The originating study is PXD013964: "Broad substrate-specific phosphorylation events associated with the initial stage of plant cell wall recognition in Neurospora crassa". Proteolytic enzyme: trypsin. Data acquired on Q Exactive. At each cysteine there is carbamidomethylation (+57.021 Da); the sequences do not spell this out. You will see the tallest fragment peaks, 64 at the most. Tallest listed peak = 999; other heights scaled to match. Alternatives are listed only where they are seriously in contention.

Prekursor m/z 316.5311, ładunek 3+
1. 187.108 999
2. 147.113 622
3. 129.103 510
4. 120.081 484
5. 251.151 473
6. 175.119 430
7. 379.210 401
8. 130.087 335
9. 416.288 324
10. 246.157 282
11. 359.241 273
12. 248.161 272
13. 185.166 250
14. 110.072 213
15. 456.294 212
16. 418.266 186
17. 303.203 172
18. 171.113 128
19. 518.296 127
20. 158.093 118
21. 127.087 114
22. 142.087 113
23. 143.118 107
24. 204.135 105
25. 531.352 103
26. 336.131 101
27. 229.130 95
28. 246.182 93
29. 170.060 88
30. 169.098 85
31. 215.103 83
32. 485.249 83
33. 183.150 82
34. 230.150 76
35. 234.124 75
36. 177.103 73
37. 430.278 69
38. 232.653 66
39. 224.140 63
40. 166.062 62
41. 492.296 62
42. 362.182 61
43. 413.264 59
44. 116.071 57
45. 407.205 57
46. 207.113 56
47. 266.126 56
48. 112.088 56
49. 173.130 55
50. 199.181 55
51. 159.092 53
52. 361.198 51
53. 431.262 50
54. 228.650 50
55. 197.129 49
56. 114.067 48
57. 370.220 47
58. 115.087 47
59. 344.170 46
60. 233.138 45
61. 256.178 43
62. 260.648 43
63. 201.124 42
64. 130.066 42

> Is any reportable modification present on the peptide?
Nope.

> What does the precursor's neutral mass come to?
Subtract 1.00728 from the m/z and multiply the result by 3: 946.571 Da.

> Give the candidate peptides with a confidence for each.
LHQLPLAR
Reliability: confident, 99%
Not ruled out: none

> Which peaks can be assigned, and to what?
110.072	H immonium
112.088	R-NH3 immonium
158.093	y1-NH3
175.119	y1
228.650	y4^2+
229.130	y2-NH3
233.138	b2-H2O
246.157	y2
251.151	b2
359.241	y3
361.198	b3-H2O
362.182	b3-NH3
379.210	b3
456.294	y4
492.296	b4

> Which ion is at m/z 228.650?
m/z 228.650 = y4^2+; the last 4 residues (PLAR), charge 2+.

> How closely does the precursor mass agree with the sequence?
The calculated m/z comes out at 316.5310, for an error of +0.2 ppm.